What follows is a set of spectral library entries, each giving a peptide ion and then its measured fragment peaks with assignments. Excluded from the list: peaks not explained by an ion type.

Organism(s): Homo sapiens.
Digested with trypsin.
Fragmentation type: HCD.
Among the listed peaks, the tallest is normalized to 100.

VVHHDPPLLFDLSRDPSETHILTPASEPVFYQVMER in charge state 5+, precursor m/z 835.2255
Mz 101.071 | y 10 | annotation Imm-Q
Mz 102.055 | y 24 | annotation Imm-E
Mz 110.072 | y 37 | annotation Imm-H
Mz 120.081 | y 70 | annotation Imm-F
Mz 136.076 | y 43 | annotation Imm-Y
Mz 169.097 | y 12 | annotation PA internal
Mz 169.134 | y 62 | annotation PV-28 internal
Mz 175.119 | y 34 | annotation y1
Mz 197.128 | y 44 | annotation PV internal
Mz 283.144 | y 22 | annotation FY-28 internal
Mz 292.130 | y 13 | annotation YQ internal
Mz 304.162 | y 15 | annotation y2
Mz 311.140 | y 8 | annotation FY internal
Mz 336.203 | y 38 | annotation b3
Mz 344.197 | y 10 | annotation PVF internal
Mz 385.172 | y 16 | annotation PASE internal
Mz 390.153 | y 11 | annotation HHD internal
Mz 413.202 | y 9 | annotation y6^2+
Mz 435.202 | y 29 | annotation y3
Mz 445.268 | y 8 | annotation a4
Mz 473.261 | y 11 | annotation b4
Mz 486.734 | y 10 | annotation y7^2+
Mz 534.270 | y 42 | annotation y4
Mz 584.795 | y 47 | annotation y9^2+
Mz 588.288 | y 53 | annotation b5
Mz 662.328 | y 55 | annotation y5
Mz 765.050 | y 16 | annotation b20^3+
Mz 802.748 | y 15 | annotation b21^3+
Mz 803.078 | y 24 | annotation b21^3+ iso1
Mz 825.392 | y 71 | annotation y6
Mz 840.439 | y 16 | annotation b22^3+
Mz 871.460 | y 14 | annotation b15^2+
Mz 874.123 | y 23 | annotation b23^3+
Mz 930.158 | y 13 | annotation b25^3+
Mz 972.460 | y 100 | annotation y7
Mz 1002.183 | y 30 | annotation b27^3+
Mz 1002.512 | y 61 | annotation b27^3+ iso1
Mz 1067.550 | y 9 | annotation b29^3+
Mz 1071.533 | y 14 | annotation y8
Mz 1168.582 | y 16 | annotation y9
Mz 1203.618 | y 10 | annotation b21^2+
Mz 1302.169 | y 12 | annotation b23-17^2+
Probability: 99%

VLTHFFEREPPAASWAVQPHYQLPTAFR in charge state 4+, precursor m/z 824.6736
Mz 159.092 | y 37 | annotation Imm-W
Mz 175.119 | y 9 | annotation y1
Mz 185.165 | y 42 | annotation a2
Mz 207.124 | y 25 | annotation PH-28 internal
Mz 211.119 | y 9 | annotation TH-28 internal
Mz 213.159 | y 31 | annotation b2
Mz 228.135 | y 9 | annotation VQ internal
Mz 235.118 | y 22 | annotation PH internal
Mz 239.114 | y 20 | annotation TH internal
Mz 240.133 | y 8 | annotation PAA internal
Mz 274.118 | y 8 | annotation SW internal
Mz 345.156 | y 13 | annotation ASW internal
Mz 566.798 | y 22 | annotation y9^2+
Mz 571.791 | y 12 | annotation b9-17^2+
Mz 580.294 | y 11 | annotation b9^2+
Mz 591.324 | y 50 | annotation y5
Mz 615.323 | y 52 | annotation y10^2+
Mz 628.825 | y 9 | annotation b10^2+
Mz 679.355 | y 13 | annotation y11^2+
Mz 704.407 | y 22 | annotation y6
Mz 713.040 | y 10 | annotation y19^3+
Mz 748.385 | y 21 | annotation b13^2+
Mz 791.903 | y 24 | annotation b14^2+
Mz 832.468 | y 40 | annotation y7
Mz 875.946 | y 12 | annotation b15-18^2+
Mz 900.135 | y 11 | annotation y23^3+
Mz 920.467 | y 19 | annotation b16^2+
Mz 949.137 | y 21 | annotation y24^3+
Mz 949.474 | y 46 | annotation y24^3+ iso1
Mz 994.848 | y 8 | annotation y25^3+
Mz 995.529 | y 66 | annotation y8
Mz 1020.533 | y 12 | annotation y18^2+
Mz 1028.518 | y 11 | annotation y26^3+
Mz 1069.062 | y 15 | annotation y19^2+
Mz 1132.601 | y 22 | annotation y9
Mz 1133.587 | y 8 | annotation y20^2+
Mz 1159.601 | y 9 | annotation b9
Mz 1229.643 | y 100 | annotation y10
Mz 1357.701 | y 28 | annotation y11
Mz 1456.791 | y 12 | annotation y12
Mz 1527.807 | y 13 | annotation y13
Probability: 99%

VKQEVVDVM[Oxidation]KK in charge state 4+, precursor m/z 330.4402
Mz 101.071 | y 11 | annotation Imm-Q
Mz 102.054 | y 20 | annotation Imm-E
Mz 129.102 | y 100 | annotation y1-18
Mz 130.087 | y 12 | annotation y1-17
Mz 147.113 | y 18 | annotation y1
Mz 228.171 | y 15 | annotation b2
Mz 229.162 | y 9 | annotation y4-64^2+
Mz 261.159 | y 32 | annotation y4^2+
Mz 275.208 | y 23 | annotation y2
Mz 318.673 | y 35 | annotation y5^2+
Mz 357.179 | y 14 | annotation QEV internal
Mz 368.207 | y 37 | annotation y6^2+
Mz 386.203 | y 33 | annotation KQE internal
Mz 422.243 | y 36 | annotation y3
Mz 467.265 | y 10 | annotation b4-18
Mz 468.248 | y 18 | annotation b4-17
Mz 485.272 | y 68 | annotation b4
Mz 521.311 | y 39 | annotation y4
Mz 572.341 | y 45 | annotation y5-64
Mz 584.345 | y 17 | annotation b5
Mz 636.339 | y 89 | annotation y5
Probability: 99%

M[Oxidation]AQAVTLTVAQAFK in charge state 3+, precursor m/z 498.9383
Mz 120.081 | y 5 | annotation Imm-F
Mz 129.102 | y 7 | annotation y1-18
Mz 130.086 | y 6 | annotation y1-17
Mz 143.118 | y 3 | annotation AV-28 internal
Mz 147.113 | y 11 | annotation y1
Mz 171.112 | y 4 | annotation AV internal
Mz 173.128 | y 22 | annotation VT-28 internal
Mz 187.144 | y 11 | annotation TL-28 internal
Mz 191.085 | y 11 | annotation a2
Mz 197.128 | y 4 | annotation TL-18 internal
Mz 200.103 | y 19 | annotation AQ internal
Mz 201.123 | y 9 | annotation VT internal
Mz 215.139 | y 6 | annotation TL internal
Mz 219.080 | y 9 | annotation b2
Mz 271.140 | y 18 | annotation AQA internal
Mz 283.139 | y 5 | annotation b3-64
Mz 294.181 | y 20 | annotation y2
Mz 299.172 | y 10 | annotation QAV internal
Mz 347.137 | y 27 | annotation b3
Mz 354.176 | y 9 | annotation b4-64
Mz 365.219 | y 22 | annotation y3
Mz 370.209 | y 7 | annotation AQAV internal
Mz 400.219 | y 4 | annotation QAVT internal
Mz 418.173 | y 29 | annotation b4
Mz 430.253 | y 4 | annotation y8-18^2+
Mz 453.245 | y 9 | annotation b5-64
Mz 475.266 | y 7 | annotation y4-18
Mz 476.250 | y 11 | annotation y4-17
Mz 480.777 | y 5 | annotation y9-18^2+
Mz 489.245 | y 6 | annotation a5
Mz 493.277 | y 18 | annotation y4
Mz 517.242 | y 23 | annotation b5
Mz 554.292 | y 6 | annotation b6-64
Mz 564.314 | y 100 | annotation y5
Mz 600.280 | y 32 | annotation b6-18
Mz 618.290 | y 20 | annotation b6
Mz 663.381 | y 56 | annotation y6
Mz 667.378 | y 3 | annotation b7-64
Mz 713.364 | y 6 | annotation b7-18
Mz 731.377 | y 4 | annotation b7
Mz 764.429 | y 70 | annotation y7
Mz 814.414 | y 7 | annotation b8-18
Mz 859.500 | y 4 | annotation y8-18
Mz 877.514 | y 12 | annotation y8
Mz 960.550 | y 8 | annotation y9-18
Mz 978.563 | y 6 | annotation y9
Probability: 99%

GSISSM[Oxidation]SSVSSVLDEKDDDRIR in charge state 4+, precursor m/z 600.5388
Mz 145.061 | y 2 | annotation b2
Mz 173.128 | y 2 | annotation SI-28 internal
Mz 201.124 | y 6 | annotation SI internal
Mz 235.075 | y 7 | annotation SM[Oxidation] internal
Mz 240.134 | y 26 | annotation b3-18
Mz 258.145 | y 3 | annotation b3
Mz 280.169 | y 15 | annotation y4^2+
Mz 345.177 | y 10 | annotation b4
Mz 516.593 | y 7 | annotation y13^3+
Mz 523.764 | y 7 | annotation y8^2+
Mz 536.254 | y 3 | annotation y19^4+
Mz 536.508 | y 6 | annotation y19^4+ iso1
Mz 536.759 | y 3 | annotation y19^4+ iso2
Mz 549.619 | y 2 | annotation y14^3+
Mz 564.526 | y 22 | annotation y20^4+
Mz 564.778 | y 31 | annotation y20^4+ iso1
Mz 565.029 | y 24 | annotation y20^4+ iso2
Mz 581.277 | y 8 | annotation y9^2+
Mz 596.038 | y 7 | annotation p-18^4+
Mz 596.286 | y 19 | annotation p-17^4+
Mz 596.539 | y 10 | annotation p-17^4+ iso1
Mz 607.637 | y 3 | annotation y16^3+
Mz 637.816 | y 11 | annotation y10^2+
Mz 656.650 | y 21 | annotation y17^3+
Mz 685.660 | y 24 | annotation y18^3+
Mz 685.994 | y 34 | annotation y18^3+ iso1
Mz 687.349 | y 4 | annotation y11^2+
Mz 714.672 | y 49 | annotation y19^3+
Mz 715.005 | y 100 | annotation y19^3+ iso1
Mz 730.869 | y 10 | annotation y12^2+
Mz 731.371 | y 12 | annotation y12^2+ iso1
Mz 752.366 | y 3 | annotation y20^3+
Mz 774.386 | y 42 | annotation y13^2+
Mz 823.919 | y 17 | annotation y14^2+
Mz 867.437 | y 13 | annotation y15^2+
Mz 902.442 | y 3 | annotation y16-17^2+
Mz 910.954 | y 28 | annotation y16^2+
Mz 911.459 | y 36 | annotation y16^2+ iso1
Mz 984.462 | y 6 | annotation y17^2+
Probability: 99%

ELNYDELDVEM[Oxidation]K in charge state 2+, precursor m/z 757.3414
Mz 129.103 | y 16 | annotation y1-18
Mz 136.076 | y 17 | annotation Imm-Y
Mz 147.113 | y 10 | annotation y1
Mz 215.140 | y 65 | annotation a2
Mz 225.124 | y 47 | annotation b2-18
Mz 230.151 | y 9 | annotation y2-64
Mz 243.135 | y 14 | annotation b2
Mz 294.148 | y 56 | annotation y2
Mz 339.167 | y 100 | annotation b3-18
Mz 357.175 | y 10 | annotation b3
Mz 405.182 | y 33 | annotation y3-18
Mz 423.190 | y 12 | annotation y3
Mz 458.262 | y 12 | annotation y4-64
Mz 522.262 | y 31 | annotation y4
Mz 573.292 | y 37 | annotation y5-64
Mz 637.290 | y 39 | annotation y5
Mz 686.370 | y 12 | annotation y6-64
Mz 750.374 | y 28 | annotation y6
Mz 815.417 | y 35 | annotation y7-64
Mz 879.416 | y 12 | annotation y7
Mz 930.440 | y 51 | annotation y8-64
Mz 994.439 | y 46 | annotation y8
Mz 1093.504 | y 13 | annotation y9-64
Mz 1207.544 | y 15 | annotation y10-64
Probability: 99%